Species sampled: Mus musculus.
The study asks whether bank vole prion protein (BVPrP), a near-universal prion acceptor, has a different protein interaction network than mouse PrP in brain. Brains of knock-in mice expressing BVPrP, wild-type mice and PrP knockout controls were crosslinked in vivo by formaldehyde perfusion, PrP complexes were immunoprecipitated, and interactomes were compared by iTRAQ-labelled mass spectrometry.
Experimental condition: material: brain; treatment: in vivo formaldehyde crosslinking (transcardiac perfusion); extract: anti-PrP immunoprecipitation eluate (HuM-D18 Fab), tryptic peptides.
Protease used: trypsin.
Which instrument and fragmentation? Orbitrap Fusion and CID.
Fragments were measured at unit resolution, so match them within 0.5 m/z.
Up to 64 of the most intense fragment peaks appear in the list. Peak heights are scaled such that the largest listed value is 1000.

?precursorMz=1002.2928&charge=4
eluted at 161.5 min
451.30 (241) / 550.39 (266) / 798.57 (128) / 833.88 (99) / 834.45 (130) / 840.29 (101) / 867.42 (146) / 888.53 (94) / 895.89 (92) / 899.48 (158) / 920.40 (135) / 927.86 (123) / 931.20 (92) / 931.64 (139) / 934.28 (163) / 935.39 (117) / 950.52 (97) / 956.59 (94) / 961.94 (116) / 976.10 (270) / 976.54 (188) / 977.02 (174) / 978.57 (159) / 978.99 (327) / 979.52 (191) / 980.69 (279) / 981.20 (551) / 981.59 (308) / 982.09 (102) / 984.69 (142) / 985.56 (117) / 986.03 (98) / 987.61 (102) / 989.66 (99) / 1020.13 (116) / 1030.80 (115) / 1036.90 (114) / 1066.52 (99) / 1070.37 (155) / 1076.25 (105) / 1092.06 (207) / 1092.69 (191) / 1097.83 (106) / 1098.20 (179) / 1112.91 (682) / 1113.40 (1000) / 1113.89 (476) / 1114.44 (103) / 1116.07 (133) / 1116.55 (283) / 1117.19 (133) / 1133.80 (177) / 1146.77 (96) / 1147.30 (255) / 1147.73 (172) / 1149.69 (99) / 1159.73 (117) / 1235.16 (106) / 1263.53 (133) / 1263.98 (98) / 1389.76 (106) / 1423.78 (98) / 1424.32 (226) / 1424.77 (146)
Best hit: [+304.2054]-N[+0.9840]IILEEGK[+304.2054]EILVGDVGQTVDDPYTTFVK[+304.2054]
Confidence: 35%
Could also be: [+304.2054]-NIILEEGK[+304.2054]EILVGDVGQTVDDPYTTFVK[+304.2054] at M+1 (30%); [+304.2054]-NIILEEGK[+304.2054]EILVGDVGQ[+0.9840]TVDDPYTTFVK[+304.2054] (20%)
From protein: Cofilin-1 (Cfl1, P18760)
Position in protein: 46-73
Taxon: Mus musculus
Precursor neutral mass: 4005.142 Da
Annotation for the leading candidate: 981.20 b12++, 1116.55 b15++, 550.39 y2, 451.30 y1, 1424.32 b21++, 899.48 y5, 931.64 b11++, 798.57 y4, 1159.73 y7, 1389.76 y9, 888.53 b5